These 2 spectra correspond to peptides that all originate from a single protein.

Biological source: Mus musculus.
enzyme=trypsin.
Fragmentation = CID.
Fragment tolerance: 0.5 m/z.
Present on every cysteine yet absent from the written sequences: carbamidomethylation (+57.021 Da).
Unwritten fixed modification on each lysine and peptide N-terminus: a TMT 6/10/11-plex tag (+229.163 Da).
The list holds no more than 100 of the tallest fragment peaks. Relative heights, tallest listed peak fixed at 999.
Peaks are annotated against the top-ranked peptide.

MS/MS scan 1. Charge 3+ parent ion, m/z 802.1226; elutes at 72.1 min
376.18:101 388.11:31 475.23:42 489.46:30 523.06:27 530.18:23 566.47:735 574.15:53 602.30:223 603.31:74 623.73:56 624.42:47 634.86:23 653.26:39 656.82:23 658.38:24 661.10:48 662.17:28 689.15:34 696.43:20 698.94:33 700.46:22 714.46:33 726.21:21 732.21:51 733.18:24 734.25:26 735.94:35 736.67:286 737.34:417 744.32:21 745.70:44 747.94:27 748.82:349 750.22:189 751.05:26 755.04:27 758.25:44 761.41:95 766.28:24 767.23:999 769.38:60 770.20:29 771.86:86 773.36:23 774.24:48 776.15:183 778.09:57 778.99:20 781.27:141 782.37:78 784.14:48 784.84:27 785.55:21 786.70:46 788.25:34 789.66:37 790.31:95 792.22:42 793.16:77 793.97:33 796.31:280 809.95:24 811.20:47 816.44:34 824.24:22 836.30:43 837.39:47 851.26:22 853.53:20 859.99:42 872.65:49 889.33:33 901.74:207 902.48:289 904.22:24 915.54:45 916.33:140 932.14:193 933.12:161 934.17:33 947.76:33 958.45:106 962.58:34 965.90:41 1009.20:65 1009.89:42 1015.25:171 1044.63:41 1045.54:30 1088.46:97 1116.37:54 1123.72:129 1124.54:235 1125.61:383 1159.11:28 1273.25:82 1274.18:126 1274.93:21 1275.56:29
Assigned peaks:
566.47 → y6++
737.34 → y9++
796.31 → precursor-H2O+++
602.30 → y3+
901.74 → b14++
932.14 → b8+
1015.25 → b16++
916.33 → y13++
958.45 → b15++
376.18 → y1+
603.31 → y3+ 13C
574.15 → b4+
732.21 → b6+
475.23 → b3+
388.11 → b2+
733.18 → b6+ 13C
Shortlist:
  SASVSAAEPEDKGDIIK - 0.99

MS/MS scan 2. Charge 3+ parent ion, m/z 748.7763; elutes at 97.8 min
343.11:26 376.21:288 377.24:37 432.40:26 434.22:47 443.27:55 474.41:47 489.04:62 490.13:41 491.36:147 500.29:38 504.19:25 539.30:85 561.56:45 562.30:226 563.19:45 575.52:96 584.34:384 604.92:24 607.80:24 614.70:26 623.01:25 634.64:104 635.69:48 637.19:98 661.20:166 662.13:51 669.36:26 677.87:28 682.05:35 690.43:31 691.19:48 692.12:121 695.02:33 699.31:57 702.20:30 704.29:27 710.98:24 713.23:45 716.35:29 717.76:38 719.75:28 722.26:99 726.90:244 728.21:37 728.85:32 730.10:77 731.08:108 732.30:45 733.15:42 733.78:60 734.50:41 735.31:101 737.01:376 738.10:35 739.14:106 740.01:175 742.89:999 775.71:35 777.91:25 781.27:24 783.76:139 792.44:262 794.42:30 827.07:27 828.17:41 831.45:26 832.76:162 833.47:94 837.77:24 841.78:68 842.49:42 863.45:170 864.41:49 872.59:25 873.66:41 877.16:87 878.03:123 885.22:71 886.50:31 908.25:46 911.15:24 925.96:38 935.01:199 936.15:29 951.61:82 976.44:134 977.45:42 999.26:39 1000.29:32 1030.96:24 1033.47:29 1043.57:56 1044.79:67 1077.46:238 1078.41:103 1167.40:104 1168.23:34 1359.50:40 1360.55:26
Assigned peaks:
742.89 → precursor-H2O+++
584.34 → y9++
376.21 → y1+
792.44 → b12++
1077.46 → b7+
562.30 → y3+
935.01 → b15++
740.01 → b11-H2O++
863.45 → b5+
661.20 → y4+
832.76 → b13-H2O++
491.36 → y2+ or y7-H2O++
783.76 → b12-NH3++ or b12-H2O++
976.44 → b6+
878.03 → y14++
1167.40 → y9+
634.64 → y10++ or y15+++
1078.41 → b7+ 13C
722.26 → a4+
637.19 → b3+
539.30 → b7++
951.61 → y15++
885.22 → y6+
662.13 → y4+ 13C
864.41 → b5+ 13C
563.19 → y3+ 13C
977.45 → b6+ 13C
999.26 → y7+
377.24 → y1+ 13C
1168.23 → y9+ 13C
343.11 → b1+
Shortlist:
  LFFILLTPANHSVADK - 0.99

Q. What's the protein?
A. Intermembrane lipid transfer protein VPS13A (Vps13a, Q5H8C4).